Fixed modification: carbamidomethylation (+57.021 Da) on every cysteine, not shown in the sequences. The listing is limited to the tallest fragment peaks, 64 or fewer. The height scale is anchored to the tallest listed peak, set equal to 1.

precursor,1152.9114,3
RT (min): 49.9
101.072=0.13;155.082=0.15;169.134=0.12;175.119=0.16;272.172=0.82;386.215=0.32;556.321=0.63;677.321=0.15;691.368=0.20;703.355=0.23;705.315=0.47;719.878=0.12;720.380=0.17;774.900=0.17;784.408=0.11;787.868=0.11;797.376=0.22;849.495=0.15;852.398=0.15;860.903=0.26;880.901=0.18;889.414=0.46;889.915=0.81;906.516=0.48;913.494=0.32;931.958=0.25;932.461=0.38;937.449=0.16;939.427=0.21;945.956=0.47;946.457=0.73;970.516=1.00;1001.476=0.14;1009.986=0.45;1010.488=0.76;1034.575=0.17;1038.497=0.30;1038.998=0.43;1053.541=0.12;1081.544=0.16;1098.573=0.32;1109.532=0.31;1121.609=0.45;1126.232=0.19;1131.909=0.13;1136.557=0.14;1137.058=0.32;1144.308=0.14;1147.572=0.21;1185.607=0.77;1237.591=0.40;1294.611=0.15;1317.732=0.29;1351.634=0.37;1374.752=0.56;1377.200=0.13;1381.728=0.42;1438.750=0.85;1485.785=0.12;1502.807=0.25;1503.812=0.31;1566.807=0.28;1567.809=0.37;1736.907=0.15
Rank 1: GMQGPPHPHGIQGGPGSQGIQGPVSQGPLM[Oxidation]GLNPR [99%]
Modified residues: oxidation on M30; Elemental formula: C147H234N48O45S2; Calculated mass: 3455.6939 Da; Mass error: +5.3 ppm; Matched intensity: 90%; Backbone bonds with an ion: 20 of 34; Protein match: pre-mRNA 3' end processing protein WDR33 (WDR33, Q9C0J8); Protein positions: 748-782; Neutral mass: 3455.712 Da; Order taken from the database: G1-H7, P8-H9, G10-I11, P15-Q18, P23-V24, P28-L29, G31-L32
Fragment matches:
101.072=0.13 (imm. Q);155.082=0.15 (int GP);169.134=0.12 (unknown);175.119=0.16 (y1);272.172=0.82 (y2);386.215=0.32 (y3);556.321=0.63 (y5);677.321=0.15 (a7);691.368=0.20 (y13^2);703.355=0.23 (y6);705.315=0.47 (b7);719.878=0.12 (y14^2);720.380=0.17 (y14^2 isotope);774.900=0.17 (y15-18^2);784.408=0.11 (unknown);787.868=0.11 (b17-18^2);797.376=0.22 (unknown);849.495=0.15 (y8-64);852.398=0.15 (b18-17^2);860.903=0.26 (b18^2);880.901=0.18 (b19-17^2);889.414=0.46 (b19^2);889.915=0.81 (b19^2 isotope);906.516=0.48 (y9-64);913.494=0.32 (y8);931.958=0.25 (unknown);932.461=0.38 (unknown);937.449=0.16 (b20-17^2);939.427=0.21 (b9);945.956=0.47 (b20^2);946.457=0.73 (b20^2 isotope);970.516=1.00 (y9);1001.476=0.14 (b21-17^2);1009.986=0.45 (b21^2);1010.488=0.76 (b21^2 isotope);1034.575=0.17 (y10-64);1038.497=0.30 (b22^2);1038.998=0.43 (b22^2 isotope);1053.541=0.12 (y21^2);1081.544=0.16 (y10-17);1098.573=0.32 (y10);1109.532=0.31 (b11);1121.609=0.45 (y11-64);1126.232=0.19 (unknown);1131.909=0.13 (unknown);1136.557=0.14 (b24^2);1137.058=0.32 (b24^2 isotope);1144.308=0.14 (unknown);1147.572=0.21 (unknown);1185.607=0.77 (y11);1237.591=0.40 (b12);1294.611=0.15 (b13);1317.732=0.29 (y13-64);1351.634=0.37 (b14);1374.752=0.56 (y14-64);1377.200=0.13 (unknown);1381.728=0.42 (y13);1438.750=0.85 (y14);1485.785=0.12 (unknown);1502.807=0.25 (y15-64);1503.812=0.31 (y15-64 isotope);1566.807=0.28 (y15);1567.809=0.37 (y15 isotope);1736.907=0.15 (y17)

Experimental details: Organism(s): Homo sapiens. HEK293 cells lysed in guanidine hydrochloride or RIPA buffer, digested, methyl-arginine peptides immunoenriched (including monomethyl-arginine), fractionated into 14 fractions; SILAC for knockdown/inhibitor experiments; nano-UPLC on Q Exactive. Recorded for this sample: strain: HEK293; material: cells; fraction: 07. Cleavage enzyme: trypsin. MS/MS fragmentation: HCD.